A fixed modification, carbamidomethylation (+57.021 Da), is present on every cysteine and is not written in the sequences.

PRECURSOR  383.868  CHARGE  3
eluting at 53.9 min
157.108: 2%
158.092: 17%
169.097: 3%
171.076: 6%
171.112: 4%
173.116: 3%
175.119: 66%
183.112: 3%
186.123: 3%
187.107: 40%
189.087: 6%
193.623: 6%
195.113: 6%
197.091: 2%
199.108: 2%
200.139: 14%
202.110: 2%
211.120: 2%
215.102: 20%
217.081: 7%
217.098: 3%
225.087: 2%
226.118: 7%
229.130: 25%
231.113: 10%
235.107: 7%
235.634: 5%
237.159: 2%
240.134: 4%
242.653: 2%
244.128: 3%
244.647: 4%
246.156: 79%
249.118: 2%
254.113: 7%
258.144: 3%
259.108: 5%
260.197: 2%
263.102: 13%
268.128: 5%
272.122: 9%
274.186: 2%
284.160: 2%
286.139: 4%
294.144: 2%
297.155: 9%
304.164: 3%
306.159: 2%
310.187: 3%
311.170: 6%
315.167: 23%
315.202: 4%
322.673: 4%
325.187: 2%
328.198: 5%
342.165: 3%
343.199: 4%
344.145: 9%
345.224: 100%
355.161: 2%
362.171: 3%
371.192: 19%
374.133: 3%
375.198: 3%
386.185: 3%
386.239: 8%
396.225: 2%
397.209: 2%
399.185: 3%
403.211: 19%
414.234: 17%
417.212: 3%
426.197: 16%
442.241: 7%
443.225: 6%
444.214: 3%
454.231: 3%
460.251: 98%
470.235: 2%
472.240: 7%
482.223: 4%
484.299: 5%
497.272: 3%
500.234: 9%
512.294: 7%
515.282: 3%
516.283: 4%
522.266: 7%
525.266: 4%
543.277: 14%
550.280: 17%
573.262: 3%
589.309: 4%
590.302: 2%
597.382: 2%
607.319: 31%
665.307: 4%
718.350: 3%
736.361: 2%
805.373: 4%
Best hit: AKDVEFDVAR
P(correct): 99%
Theoretical neutral mass: 1148.5826 Da; Protein: Adenylosuccinate lyase (purB, Q5LR27); Residues: 51-60; Protein's organism: Ruegeria pomeroyi; Measured neutral mass: 1148.582 Da; Order taken from the database: A1-K2
Peak labels:
  345.224 y3
  460.251 y4
  246.156 y2
  175.119 y1
  187.107 DV-CO internal
  607.319 y5
  229.130 y2-NH3
  315.167 b3
  215.102 DV internal
  158.092 y1-NH3
  414.234 b4
  543.277 b5
  200.139 b2
  263.102 FD internal
  297.155 b3-H2O
  344.145 DVE internal
  386.239 a4
  442.241 y4-H2O
  472.240 KDVE internal
  235.107 FD-CO internal
  443.225 y4-NH3
  328.198 y3-NH3
  286.139 DVA internal
  343.199 KDV internal
  171.112 VA internal
  805.373 b7
  589.309 y5-H2O
  525.266 b5-H2O
  244.128 KD internal
  183.112 b2-NH3
  718.350 y6-H2O
  515.282 a5
  304.164 y5++
  444.214 b8-NH3++
  173.116 y3++
  362.171 FDV internal
  199.108 b4-NH3++
  736.361 y6
  397.209 b4-NH3
  157.108 y1-H2O
  396.225 b4-H2O

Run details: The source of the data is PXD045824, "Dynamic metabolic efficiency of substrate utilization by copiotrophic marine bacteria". Species in the dataset: Alteromonas macleodii and Ruegeria pomeroyi DSS-3. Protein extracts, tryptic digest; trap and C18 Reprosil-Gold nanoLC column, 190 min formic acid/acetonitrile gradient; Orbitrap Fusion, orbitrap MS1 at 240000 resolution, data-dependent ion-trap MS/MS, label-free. Conditions of this sample: strain: DSS-3; material: cells; medium: acetate. Digested with trypsin. For these measurements the instrument was Orbitrap Fusion.